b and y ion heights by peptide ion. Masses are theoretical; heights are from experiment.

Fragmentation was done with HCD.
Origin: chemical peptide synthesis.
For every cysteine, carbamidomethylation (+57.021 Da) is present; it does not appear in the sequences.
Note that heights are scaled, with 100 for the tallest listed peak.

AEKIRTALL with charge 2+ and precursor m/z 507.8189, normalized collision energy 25
(132.102, 13) <y1>|(201.087, 21) <b2>|(245.186, 15) <y2>|(329.182, 4) <b3>
(385.730, 16) <b7(2+)>|(407.779, 74) <y7(2+)>|(417.271, 1) <y4>|(442.266, 100) <b4>
(442.272, 100) <b8(2+)>|(472.300, 15) <y8(2+)>|(573.372, 20) <y5>|(598.367, 5) <b5>
(686.456, 42) <y6>|(699.415, 3) <b6>|(770.452, 20) <b7>|(814.551, 37) <y7>
(883.536, 19) <b8>|(943.594, 1) <y8>

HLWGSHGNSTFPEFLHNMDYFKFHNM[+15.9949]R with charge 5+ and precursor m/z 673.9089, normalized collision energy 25
(175.119, 7) <y1>|(251.150, 38) <b2>|(287.132, 5) <y4(2+)>|(359.675, 16) <b6(2+)>
(360.666, 10) <y5(2+)>|(388.185, 12) <b7(2+)>|(424.713, 4) <y6(2+)>|(436.197, 6) <y3>
(437.230, 4) <b3>|(445.207, 13) <b8(2+)>|(488.723, 7) <b9(2+)>|(498.248, 3) <y7(2+)>
(539.247, 3) <b10(2+)>|(552.578, 16) <y12(3+)>|(573.256, 9) <y4>|(579.779, 13) <y8(2+)>
(581.283, 7) <b5>|(590.273, 5) <y13(3+)>|(612.781, 12) <b11(2+)>|(616.625, 7) <b16(3+)>
(639.296, 15) <y14(3+)>|(654.640, 9) <b17(3+)>|(661.307, 100) <b12(2+)>|(698.320, 3) <b18(3+)>
(702.813, 7) <y10(2+)>|(714.661, 21) <y16(3+)>|(720.325, 14) <y5>|(725.829, 27) <b13(2+)>
(736.662, 11) <b19(3+)>|(759.834, 15) <y11(2+)>|(763.684, 4) <y17(3+)>|(775.363, 7) <b7>
(791.016, 4) <b20(3+)>|(799.363, 15) <b14(2+)>|(828.364, 15) <y12(2+)>|(1071.488, 10) <y16(2+)>

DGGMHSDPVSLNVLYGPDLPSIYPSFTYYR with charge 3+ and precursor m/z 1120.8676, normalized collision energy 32
(175.119, 13) <y1>|(467.227, 3) <y7(2+)>|(492.198, 2) <b10(2+)>|(498.177, 6) <b5>
(501.246, 8) <y3>|(548.740, 6) <b11(2+)>|(585.209, 7) <b6>|(602.293, 6) <y4>
(605.761, 21) <b12(2+)>|(655.296, 29) <b13(2+)>|(697.343, 6) <y11(2+)>|(700.236, 30) <b7>
(711.838, 4) <b14(2+)>|(793.369, 2) <b15(2+)>|(836.394, 5) <y6>|(870.406, 2) <b17(2+)>
(896.357, 30) <b9>|(933.446, 63) <y7>|(983.389, 13) <b10>|(1096.510, 50) <y8>
(1209.594, 10) <y9>|(1210.516, 23) <b12>|(1296.626, 13) <y10>|(1309.584, 19) <b13>
(1393.679, 100) <y11>|(1422.668, 19) <b14>|(1506.763, 9) <y12>|(1585.732, 10) <b15>
(1621.790, 2) <y13>|(1642.753, 5) <b16>|(1718.842, 10) <y14>|(1775.864, 13) <y15>
(1938.927, 5) <y16>

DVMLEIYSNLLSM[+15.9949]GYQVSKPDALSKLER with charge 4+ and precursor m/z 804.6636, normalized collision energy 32
(175.119, 23) <y1>|(215.103, 100) <b2>|(249.157, 23) <y6(3+)>|(304.162, 4) <y2>
(311.178, 2) <y8(3+)>|(346.143, 88) <b3>|(408.751, 3) <y7(2+)>|(417.246, 4) <y3>
(459.227, 26) <b4>|(514.790, 15) <y9(2+)>|(545.341, 3) <y4>|(564.309, 4) <y15(3+)>
(578.838, 10) <y10(2+)>|(588.270, 29) <b5>|(613.321, 5) <y16(3+)>|(622.354, 15) <y11(2+)>
(632.373, 9) <y5>|(642.331, 5) <y17(3+)>|(671.888, 9) <y12(2+)>|(680.026, 5) <y18(3+)>
(701.354, 9) <b6>|(735.917, 9) <y13(2+)>|(745.457, 4) <y6>|(784.746, 5) <y21(3+)>
(816.494, 12) <y7>|(839.100, 6) <y22(3+)>|(845.960, 27) <y15(2+)>|(876.795, 4) <y23(3+)>
(919.477, 15) <y16(2+)>|(962.993, 54) <y17(2+)>|(1019.536, 42) <y18(2+)>|(1028.573, 40) <y9>
(1076.078, 9) <y19(2+)>|(1133.099, 7) <y20(2+)>|(1156.668, 7) <y10>|(1176.615, 17) <y21(2+)>
(1243.700, 12) <y11>|(1258.147, 12) <y22(2+)>|(1342.769, 7) <y12>

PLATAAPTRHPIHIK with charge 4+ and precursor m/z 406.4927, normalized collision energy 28
(147.113, 47) <y1>|(211.144, 34) <b2>|(260.197, 23) <y2>|(282.181, 22) <b3>
(304.200, 32) <y5(2+)>|(366.889, 17) <y9(3+)>|(383.229, 15) <b4>|(397.256, 32) <y3>
(454.266, 20) <b5>|(501.304, 11) <y8(2+)>|(508.785, 11) <b10(2+)>|(510.340, 7) <y4>
(549.830, 100) <y9(2+)>|(585.349, 39) <y10(2+)>|(607.393, 13) <y5>|(620.867, 43) <y11(2+)>
(671.391, 35) <y12(2+)>|(706.910, 14) <y13(2+)>

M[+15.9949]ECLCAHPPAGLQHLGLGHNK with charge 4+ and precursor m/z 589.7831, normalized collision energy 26
(147.113, 11) <y1>|(277.085, 6) <b2>|(438.246, 4) <y8(2+)>|(459.667, 5) <b7(2+)>
(480.269, 36) <y14(3+)>|(540.236, 13) <b14(3+)>|(549.634, 6) <y16(3+)>|(577.930, 16) <b15(3+)>
(602.978, 26) <y17(3+)>|(625.342, 30) <y6>|(640.672, 27) <y18(3+)>|(671.373, 7) <y13(2+)>
(694.016, 100) <y19(3+)>|(719.899, 63) <y14(2+)>|(737.030, 31) <y20(3+)>|(738.426, 12) <y7>
(741.320, 5) <b13(2+)>|(918.327, 6) <b7>